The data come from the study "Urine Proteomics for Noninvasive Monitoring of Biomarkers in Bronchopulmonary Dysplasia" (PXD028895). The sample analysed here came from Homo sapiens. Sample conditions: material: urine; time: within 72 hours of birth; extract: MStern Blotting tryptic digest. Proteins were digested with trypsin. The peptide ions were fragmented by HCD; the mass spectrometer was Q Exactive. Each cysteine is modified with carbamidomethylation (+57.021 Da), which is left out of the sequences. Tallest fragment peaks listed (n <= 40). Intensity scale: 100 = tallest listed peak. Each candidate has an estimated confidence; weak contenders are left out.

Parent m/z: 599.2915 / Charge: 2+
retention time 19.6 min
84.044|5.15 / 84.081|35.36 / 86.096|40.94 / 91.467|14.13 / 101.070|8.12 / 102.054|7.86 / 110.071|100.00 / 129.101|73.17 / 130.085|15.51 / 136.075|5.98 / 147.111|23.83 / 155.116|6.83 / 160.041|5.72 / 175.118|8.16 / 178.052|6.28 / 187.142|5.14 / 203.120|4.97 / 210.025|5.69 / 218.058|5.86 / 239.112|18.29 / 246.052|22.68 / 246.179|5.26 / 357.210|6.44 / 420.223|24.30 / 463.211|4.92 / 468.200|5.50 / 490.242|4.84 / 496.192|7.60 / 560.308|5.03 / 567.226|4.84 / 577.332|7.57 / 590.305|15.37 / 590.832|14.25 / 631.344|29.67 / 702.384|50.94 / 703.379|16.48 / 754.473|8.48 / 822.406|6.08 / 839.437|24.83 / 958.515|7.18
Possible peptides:
- [Formyl]-GCLHAATLNGR: 0.80
Peaks accounted for:
* 175.12 = y1
* 560.31 = y5
* 631.34 = y6
* 702.38 = y7
* 839.44 = y8
* 420.22 = y8++
* 246.05 = b2
* 496.19 = b4
* 567.23 = b5
* 822.41 = y8-NH3
* 218.06 = a2
* 468.20 = a4
* 357.21 = int(AATL)
* 86.10 = imm. L/I
* 110.07 = imm. H